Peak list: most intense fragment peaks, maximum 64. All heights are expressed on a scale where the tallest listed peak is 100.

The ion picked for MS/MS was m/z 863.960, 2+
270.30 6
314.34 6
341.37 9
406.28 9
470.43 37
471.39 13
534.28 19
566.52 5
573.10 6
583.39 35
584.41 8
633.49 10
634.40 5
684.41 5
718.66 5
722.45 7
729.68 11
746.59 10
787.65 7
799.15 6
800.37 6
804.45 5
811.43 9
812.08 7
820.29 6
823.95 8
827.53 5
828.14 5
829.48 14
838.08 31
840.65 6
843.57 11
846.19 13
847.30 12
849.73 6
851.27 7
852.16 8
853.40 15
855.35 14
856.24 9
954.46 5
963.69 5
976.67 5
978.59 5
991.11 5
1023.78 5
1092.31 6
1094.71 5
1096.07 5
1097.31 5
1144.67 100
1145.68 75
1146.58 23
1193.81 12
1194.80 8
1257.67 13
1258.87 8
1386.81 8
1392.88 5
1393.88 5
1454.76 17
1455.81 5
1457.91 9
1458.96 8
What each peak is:
- y10, 1144.67
- y10 isotope, 1145.68
- b4, 470.43
- b5, 583.39
- y4, 534.28
- p-H2O++, 855.35
- y11, 1257.67
- b4 isotope, 471.39
- b11, 1193.81
- y13++, 729.68
- y6, 746.59
- y5, 633.49
- b3, 341.37
- y13, 1457.91
- y3, 406.28
- b11 isotope, 1194.80
- y11 isotope, 1258.87
- y12, 1386.81
- b5 isotope, 584.41
- y13 isotope, 1458.96
- b2, 270.30
- y10++, 573.10
- b10, 1094.71
- b9-H2O, 963.69
- b13 isotope, 1393.88
- b13, 1392.88
- y8, 976.67
Best candidate: [+57.0215]-VLAELPATELVQAC[+57.0215]R
Estimated confidence: likely
Measured neutral mass: 1725.905 Da

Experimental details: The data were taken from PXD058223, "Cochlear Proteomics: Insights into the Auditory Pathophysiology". Taxonomy: Mus musculus. Sample conditions: strain: BALB/c; material: cochlea. enzyme=trypsin. The measurements used LTQ Orbitrap Velos as the mass spectrometer and CID for fragmentation. Fragment masses are of low resolution, good to about 0.5 m/z.